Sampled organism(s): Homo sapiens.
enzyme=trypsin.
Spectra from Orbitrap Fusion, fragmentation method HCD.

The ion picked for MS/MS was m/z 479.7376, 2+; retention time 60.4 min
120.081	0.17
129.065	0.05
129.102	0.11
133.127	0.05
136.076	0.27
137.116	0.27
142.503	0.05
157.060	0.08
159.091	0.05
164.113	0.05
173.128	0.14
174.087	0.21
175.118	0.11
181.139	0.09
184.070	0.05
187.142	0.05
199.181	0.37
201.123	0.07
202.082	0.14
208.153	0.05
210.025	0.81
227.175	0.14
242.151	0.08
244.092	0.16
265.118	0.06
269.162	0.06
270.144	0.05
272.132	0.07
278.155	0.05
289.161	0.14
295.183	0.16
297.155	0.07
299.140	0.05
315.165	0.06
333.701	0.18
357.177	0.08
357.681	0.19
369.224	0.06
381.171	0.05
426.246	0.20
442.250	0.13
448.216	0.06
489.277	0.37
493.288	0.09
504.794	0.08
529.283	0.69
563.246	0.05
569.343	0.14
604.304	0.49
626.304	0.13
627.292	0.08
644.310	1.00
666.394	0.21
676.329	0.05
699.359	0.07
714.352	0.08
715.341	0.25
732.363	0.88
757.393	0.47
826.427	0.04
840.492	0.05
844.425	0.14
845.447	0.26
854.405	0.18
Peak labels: 181.139 [y1]; 295.183 [y3]; 442.250 [y4]; 529.283 [y5]; 644.310 [y6]; 757.393 [y7]; 844.425 [y8]; 202.082 [b2]; 315.165 [b3]; 164.113 [y1-NH3]; 278.155 [y3-NH3]; 626.304 [y6-H2O]; 184.070 [b2-H2O]; 297.155 [b3-H2O]; 174.087 [a2]; 120.081 [imm. F]
Candidate sequences:
#1 NSLDSFGGR(+6.02) - high, 99%
Theoretical neutral mass: 957.4611 Da
Matched intensity: 32%
Bond coverage: 7 of 8
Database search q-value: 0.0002
Protein's organism: Homo sapiens
Order not shown by the fragments: none